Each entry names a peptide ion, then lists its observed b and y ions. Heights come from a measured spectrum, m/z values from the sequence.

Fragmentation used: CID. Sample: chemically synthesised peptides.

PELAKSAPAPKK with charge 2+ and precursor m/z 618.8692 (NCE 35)
227.103	39	b2
275.208	8	y2
313.679	6	b6^2+
340.187	35	b3
372.261	37	y3
411.224	25	b4
413.761	6	y8^2+
433.243	2	b9^2+
443.298	8	y4
481.769	8	b10^2+
505.821	65	y10^2+
539.319	25	b5
540.350	61	y5
545.816	73	b11^2+
570.343	35	y11^2+
611.388	25	y6
626.351	6	b6
697.388	29	b7
698.420	100	y7
794.441	2	b8
826.515	41	y8
865.478	82	b9
897.552	47	y9
962.531	8	b10
1010.636	33	y10
1090.625	25	b11

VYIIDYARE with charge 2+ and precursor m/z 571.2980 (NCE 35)
263.139	68	b2
304.162	10	y2
375.199	15	y3
376.223	49	b3
440.232	14	y7^2+
489.307	28	b4
497.771	33	b8^2+
521.764	4	y8^2+
538.262	24	y4
604.334	12	b5
653.289	68	y5
766.373	91	y6
767.397	35	b6
838.435	6	b7
879.457	100	y7
994.536	12	b8
1042.520	3	y8

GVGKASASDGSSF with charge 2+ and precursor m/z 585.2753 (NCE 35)
166.086	4	y1
214.119	2	b3
253.118	48	y2
340.150	6	y3
342.214	10	b4
397.172	10	y4
413.251	17	b5
415.704	8	b10^2+
459.220	10	b11^2+
500.283	46	b6
502.736	50	b12^2+
507.230	50	y11^2+
512.199	38	y5
571.320	63	b7
599.231	48	y6
658.352	58	b8
670.268	42	y7
757.300	21	y8
773.379	44	b9
828.337	25	y9
830.400	37	b10
917.432	100	b11
956.432	2	y10
1004.464	37	b12
1013.453	46	y11

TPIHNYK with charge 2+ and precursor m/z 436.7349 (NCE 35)
147.113	3	y1
199.108	10	b2
281.143	3	y4^2+
310.176	4	y2
312.192	11	b3
337.685	45	y5^2+
386.211	100	y6^2+
424.219	15	y3
449.251	4	b4
561.278	45	y4
563.294	4	b5
674.362	38	y5
726.357	12	b6
771.415	7	y6

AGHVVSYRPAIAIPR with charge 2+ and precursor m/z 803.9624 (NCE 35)
266.125	32	b3
272.172	21	y2
357.682	1	b7^2+
365.193	38	b4
385.256	8	y3
435.733	7	b8^2+
447.288	1	y8^2+
456.293	11	y4
464.262	36	b5
519.778	5	b10^2+
528.819	4	y9^2+
551.294	9	b6
569.377	7	y5
572.335	7	y10^2+
576.320	13	b11^2+
611.838	49	b12^2+
621.870	12	y11^2+
640.414	3	y6
668.380	8	b13^2+
671.404	11	y12^2+
714.357	11	b7
716.907	5	b14^2+
737.467	100	y7
739.933	15	y13^2+
768.444	6	y14^2+
870.458	46	b8
893.568	6	y8
1038.548	8	b10
1056.631	8	y9
1143.663	10	y10
1151.632	10	b11
1222.669	27	b12
1242.732	4	y11
1335.753	92	b13
1432.806	10	b14

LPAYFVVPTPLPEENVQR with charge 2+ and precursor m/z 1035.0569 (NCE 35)
516.289	1	y4
592.313	3	b5
691.381	14	b6
790.450	30	b7
871.427	7	y7
988.550	2	b9
1081.564	8	y9
1182.611	2	y10
1198.687	4	b11
1279.664	100	y11
1378.733	18	y12
1477.801	5	y13
1624.869	3	y14

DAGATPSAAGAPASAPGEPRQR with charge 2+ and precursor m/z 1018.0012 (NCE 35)
556.331	13	y4
682.855	2	y14^2+
718.374	1	y15^2+
810.416	6	y17^2+
839.448	3	y7
860.940	2	y18^2+
870.395	1	b11
910.485	1	y8
924.969	4	y20^2+
960.488	100	y21^2+
997.517	2	y9
1165.607	3	y11
1364.703	1	y14
1479.671	3	b18
1860.883	1	b21

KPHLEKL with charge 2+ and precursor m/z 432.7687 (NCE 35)
132.102	3	y1
226.155	100	b2
260.197	16	y2
303.174	3	b5^2+
320.195	16	y5^2+
363.214	8	b3
367.221	94	b6^2+
368.721	13	y6^2+
389.239	11	y3
476.298	6	b4
502.324	13	y4
605.341	28	b5
639.382	99	y5
733.436	8	b6
736.435	35	y6

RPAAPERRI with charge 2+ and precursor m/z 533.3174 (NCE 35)
288.203	1	y2
444.304	3	y3
455.267	5	y8^2+
467.770	100	b8^2+
622.331	6	b6
778.432	2	b7
909.526	2	y8

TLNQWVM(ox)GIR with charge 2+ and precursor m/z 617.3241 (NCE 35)
175.119	4	y1
215.139	8	b2
288.203	5	y2
329.182	4	b3
345.224	24	y3
389.207	5	y6^2+
453.237	2	y7^2+
457.241	12	b4
492.260	42	y4
510.258	100	y8^2+
566.800	6	y9^2+
591.328	53	y5
643.320	16	b5
742.388	11	b6
777.408	53	y6
889.424	10	b7
905.466	26	y7
946.445	2	b8
1019.509	40	y8
1059.529	28	b9